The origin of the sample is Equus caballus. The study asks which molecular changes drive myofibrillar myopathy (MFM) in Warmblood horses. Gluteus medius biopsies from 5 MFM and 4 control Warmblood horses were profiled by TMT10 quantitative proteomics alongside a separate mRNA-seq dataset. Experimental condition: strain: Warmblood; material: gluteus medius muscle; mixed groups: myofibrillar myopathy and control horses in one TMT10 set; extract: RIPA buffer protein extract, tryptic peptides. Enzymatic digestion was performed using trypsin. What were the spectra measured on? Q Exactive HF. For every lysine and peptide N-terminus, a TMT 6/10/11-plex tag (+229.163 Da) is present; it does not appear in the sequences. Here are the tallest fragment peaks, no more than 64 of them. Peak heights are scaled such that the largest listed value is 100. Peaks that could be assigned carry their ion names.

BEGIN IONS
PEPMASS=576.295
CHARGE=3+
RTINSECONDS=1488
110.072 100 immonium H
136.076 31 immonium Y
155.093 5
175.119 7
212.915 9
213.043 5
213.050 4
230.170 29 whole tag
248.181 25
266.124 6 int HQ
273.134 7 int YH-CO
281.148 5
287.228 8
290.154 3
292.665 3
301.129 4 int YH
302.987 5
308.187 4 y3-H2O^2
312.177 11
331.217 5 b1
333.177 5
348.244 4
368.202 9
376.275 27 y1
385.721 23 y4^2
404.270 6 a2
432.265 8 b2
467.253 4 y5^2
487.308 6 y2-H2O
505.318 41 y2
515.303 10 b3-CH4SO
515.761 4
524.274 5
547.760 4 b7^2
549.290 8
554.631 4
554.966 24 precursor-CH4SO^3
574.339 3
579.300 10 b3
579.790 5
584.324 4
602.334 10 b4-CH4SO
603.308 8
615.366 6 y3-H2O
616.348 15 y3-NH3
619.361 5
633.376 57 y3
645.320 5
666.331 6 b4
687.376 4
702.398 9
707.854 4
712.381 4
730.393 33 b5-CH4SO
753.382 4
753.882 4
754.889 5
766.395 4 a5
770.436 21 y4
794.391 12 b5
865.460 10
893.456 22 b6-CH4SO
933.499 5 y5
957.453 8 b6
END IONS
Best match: TTM[+15.9949]SQYHQEK, 99%
Mods: oxidation on M3
Chemical formula: C68[13C]8H121N17[15N]2O24S
Cleavages seen: 9 of 9
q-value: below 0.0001
Protein: Myomesin-1 (MYOM1, A0A9L0SLX0)
Location: 24-33
Observed mass: 1725.863 Da
Order taken from the database: none